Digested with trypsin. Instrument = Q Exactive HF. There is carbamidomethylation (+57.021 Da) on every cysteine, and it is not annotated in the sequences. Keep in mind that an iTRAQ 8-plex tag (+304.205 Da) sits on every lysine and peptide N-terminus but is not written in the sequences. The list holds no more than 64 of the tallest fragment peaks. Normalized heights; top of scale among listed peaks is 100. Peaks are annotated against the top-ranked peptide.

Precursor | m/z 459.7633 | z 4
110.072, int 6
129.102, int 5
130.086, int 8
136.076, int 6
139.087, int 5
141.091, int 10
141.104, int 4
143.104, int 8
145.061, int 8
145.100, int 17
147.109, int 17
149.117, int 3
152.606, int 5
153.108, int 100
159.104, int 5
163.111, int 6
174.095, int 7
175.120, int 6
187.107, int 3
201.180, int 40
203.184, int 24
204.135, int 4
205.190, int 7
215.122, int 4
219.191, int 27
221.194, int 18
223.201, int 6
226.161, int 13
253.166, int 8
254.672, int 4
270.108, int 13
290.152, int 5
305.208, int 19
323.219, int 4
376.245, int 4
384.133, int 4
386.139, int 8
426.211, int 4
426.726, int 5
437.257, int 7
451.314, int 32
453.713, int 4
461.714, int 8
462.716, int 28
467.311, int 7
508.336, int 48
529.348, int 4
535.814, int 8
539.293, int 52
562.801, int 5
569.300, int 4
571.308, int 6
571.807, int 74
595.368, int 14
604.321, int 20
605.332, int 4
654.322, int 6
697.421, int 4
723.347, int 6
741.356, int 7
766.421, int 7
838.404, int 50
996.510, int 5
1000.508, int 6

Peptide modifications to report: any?
Negative.

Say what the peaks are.
- 451.31: y_1+
- 226.16: y_1++
- 508.34: y_2+
- 254.67: y_2++
- 595.37: y_3+
- 604.32: b_3+
- 437.26: b_5++
- 571.81: b_8++
- 562.80: b_8-H2O++
- 270.11: internal-PGD
- 305.21: whole tag

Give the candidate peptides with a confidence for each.
PSDLRPGDVSGK
Reliability: very strong, 99%

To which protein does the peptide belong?
Caldesmon 1 (A0A8C2NU39), residues 759 to 770; it is shared, with other genes numbering 7.

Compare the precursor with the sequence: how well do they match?
The m/z should be 459.7663 in theory, so the error is -6.6 ppm.

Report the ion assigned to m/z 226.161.
The peak at m/z 226.161 is assigned to y_1++, which represents the last residue (K), charge 2+.